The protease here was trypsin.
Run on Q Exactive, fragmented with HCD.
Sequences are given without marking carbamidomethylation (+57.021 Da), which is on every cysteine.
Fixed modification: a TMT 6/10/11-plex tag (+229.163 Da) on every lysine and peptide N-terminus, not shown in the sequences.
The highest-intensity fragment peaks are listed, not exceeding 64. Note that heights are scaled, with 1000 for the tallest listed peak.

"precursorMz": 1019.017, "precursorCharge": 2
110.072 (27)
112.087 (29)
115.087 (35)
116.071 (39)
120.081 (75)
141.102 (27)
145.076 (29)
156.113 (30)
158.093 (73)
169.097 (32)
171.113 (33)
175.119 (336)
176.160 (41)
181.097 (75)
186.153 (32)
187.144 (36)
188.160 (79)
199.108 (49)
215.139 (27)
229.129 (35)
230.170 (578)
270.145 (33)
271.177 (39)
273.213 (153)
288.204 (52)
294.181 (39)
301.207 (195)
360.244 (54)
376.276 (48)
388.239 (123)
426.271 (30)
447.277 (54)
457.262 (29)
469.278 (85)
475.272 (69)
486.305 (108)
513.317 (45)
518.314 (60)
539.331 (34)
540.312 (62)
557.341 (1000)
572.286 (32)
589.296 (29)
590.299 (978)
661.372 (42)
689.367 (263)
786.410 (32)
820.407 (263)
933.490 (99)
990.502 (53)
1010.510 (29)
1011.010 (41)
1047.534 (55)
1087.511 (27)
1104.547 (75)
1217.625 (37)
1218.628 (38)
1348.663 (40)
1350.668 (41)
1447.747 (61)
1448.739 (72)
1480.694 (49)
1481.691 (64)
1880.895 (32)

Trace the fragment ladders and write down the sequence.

The precursor sits at m/z 1019.017 with charge 2+, so the neutral mass is 2036.019 Da.

For the y series, read from the C-terminus and start from water plus a proton (19.018):
y1 175.119: +156.101 = R
y2 288.204: +113.085 = L/I
y4 486.305: +198.101 = a mass that would fit P + T
y5 557.341: +71.036 = A
y(n) 786.410: +229.069 = a mass that would fit D + N
y(n) 990.502: +204.092 = a mass that would fit F + G
y(n) 1217.625: +227.123 = a mass that would fit A + R, or L/I + N, or Q + V
y(n) 1348.663: +131.038 = M
y(n) 1447.747: +99.084 = V
From the last y ion up to MH+: 589.28 = a stretch that the mass alone does not identify

b ions in order from the N-terminus, measured from a proton (1.007):
b1 301.207: +300.200 = A with the terminal +229.16
b2 388.239: +87.032 = S
b3 475.272: +87.033 = S
b4 590.299: +115.027 = D
b5 689.367: +99.068 = V
b6 820.407: +131.040 = M
b7 933.490: +113.083 = L/I
b8 1047.534: +114.044 = N
b9 1104.547: +57.013 = G
b(n) 1480.694: +376.147 = a stretch that the mass alone does not identify

Across the two ladders, b 1104.547 to the complement of y 786.410: 147.08 = F

That gives ASSDVMLNGF{229.069}A{198.101}LR; these steps do not settle the rest. Leu and Ile weigh the same, so both are written L.

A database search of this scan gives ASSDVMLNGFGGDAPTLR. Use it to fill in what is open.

- GGD: calculated 229.070, observed 229.069
- PT: calculated 198.100, observed 198.101
Its calculated mass is 2036.020 Da, and the precursor gives 2036.019.

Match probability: 99%
Peaks accounted for:
| m/z | ion |
|---|---|
| 557.34 | y5 |
| 590.30 | b4 |
| 230.17 | cleaved tag |
| 175.12 | y1 |
| 689.37 | b5 |
| 820.41 | b6 |
| 301.21 | b1 |
| 273.21 | a1 |
| 388.24 | b2 |
| 486.31 | y4 |
| 933.49 | b7 |
| 469.28 | y4-NH3 |
| 1104.55 | b9 |
| 120.08 | Imm-F |
| 181.10 | int(PT-H2O) |
| 158.09 | y1-NH3 |
| 1448.74 | y14+i |
| 475.27 | b3 |
| 1481.69 | b13+i |
| 540.31 | y5-NH3 |
| 1447.75 | y14 |
| 1047.53 | b8 |
| 447.28 | a3 |
| 360.24 | a2 |
| 990.50 | y10 |
| 288.20 | y2 |
| 1480.69 | b13 |
| 199.11 | int(PT) |
| 661.37 | a5 |
| 1011.01 | p-NH3^2+i |
| 1348.66 | y13 |
| 271.18 | y2-NH3 |
| 1218.63 | y12+i |
| 1217.63 | y12 |
| 187.14 | int(TL-CO) |
| 539.33 | y5-H2O |
| 270.15 | int(APT) |
| 171.11 | int(PT-CO) |
| 169.10 | int(AP) |
| 786.41 | y8 |
| 572.29 | b4-H2O |
| 457.26 | b3-H2O |
| 112.09 | Imm-R-NH3 |
| 1010.51 | p-NH3^2 |
| 215.14 | int(TL) |
| 141.10 | int(AP-CO) |